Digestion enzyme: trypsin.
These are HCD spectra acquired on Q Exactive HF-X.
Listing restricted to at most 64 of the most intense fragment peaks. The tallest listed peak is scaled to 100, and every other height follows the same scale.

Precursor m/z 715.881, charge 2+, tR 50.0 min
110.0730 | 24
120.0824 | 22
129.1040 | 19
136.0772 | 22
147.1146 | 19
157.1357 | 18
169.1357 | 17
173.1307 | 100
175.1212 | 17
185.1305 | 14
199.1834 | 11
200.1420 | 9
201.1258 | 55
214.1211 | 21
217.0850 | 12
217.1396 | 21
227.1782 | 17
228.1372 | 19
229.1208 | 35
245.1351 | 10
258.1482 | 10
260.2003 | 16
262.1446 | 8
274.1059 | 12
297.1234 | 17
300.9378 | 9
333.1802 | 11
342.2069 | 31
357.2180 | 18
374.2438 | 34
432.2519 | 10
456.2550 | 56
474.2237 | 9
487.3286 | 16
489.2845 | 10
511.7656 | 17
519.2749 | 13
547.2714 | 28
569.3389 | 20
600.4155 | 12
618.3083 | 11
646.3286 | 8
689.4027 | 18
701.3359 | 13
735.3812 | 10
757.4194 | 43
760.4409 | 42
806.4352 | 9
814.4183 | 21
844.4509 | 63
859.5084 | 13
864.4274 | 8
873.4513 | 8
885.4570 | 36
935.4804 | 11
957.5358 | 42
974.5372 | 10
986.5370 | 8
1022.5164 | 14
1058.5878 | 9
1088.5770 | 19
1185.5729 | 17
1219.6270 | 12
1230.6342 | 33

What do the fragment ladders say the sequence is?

In neutral form, the 2+ precursor at m/z 715.881 has a mass of 1429.747 Da.

y series from the C-terminal end, starting value H2O + H+ (19.018):
y1 147.1146: +128.0968 = K
y2 262.1446: +115.0300 = D
y3 333.1802: +71.0356 = A
y4 432.2519: +99.0717 = V
y 757.4194: +325.1675 = a stretch that the mass alone does not identify
y 844.4509: +87.0315 = S
y 957.5358: +113.0849 = L/I
y 1058.5878: +101.0520 = T
y 1230.6342: +172.0464 = a gap that could be D + G
Step from the last y ion to MH+: 200.12 = a gap that could be L/I + S, or T + V

In the b series, reading runs from the N-terminus and begins at a proton (1.007):
b2 201.1258: +200.1185 = a gap that could be L/I + S, or T + V
b3 258.1482: +57.0224 = G
b5 474.2237: +216.0755 = a gap that could be C + L/I, or D + T, or E + S

The complement of y 1058.5878 lies 115.03 from b 258.1482: tentatively D

Together the steps give [200.1185 Da]G[115.03 Da]TLS[325.1675 Da]VADK, with each open stretch written as its mass. Mass does not tell L from I, so L stands for either.

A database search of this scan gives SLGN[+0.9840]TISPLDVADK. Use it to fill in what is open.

The gap of 200.1185 is SL, calculated 200.116.
The gap of 115.03 is N[+0.9840], calculated 115.027.
The gap of 325.1675 is PLD, calculated 325.164.
Peptide mass: 1429.730 Da (calculated).

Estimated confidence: firm
Fragment assignments:
- 129.10: y1-H2O
- 147.11: y1
- 173.13: a2
- 201.13: b2
- 258.15: b3
- 262.14: y2
- 274.11: int(GN[+0.9840]T)
- 333.18: y3
- 432.25: y4
- 474.22: b5
- 757.42: y7
- 844.45: y8
- 957.54: y9
- 1058.59: y10
- 1230.63: y12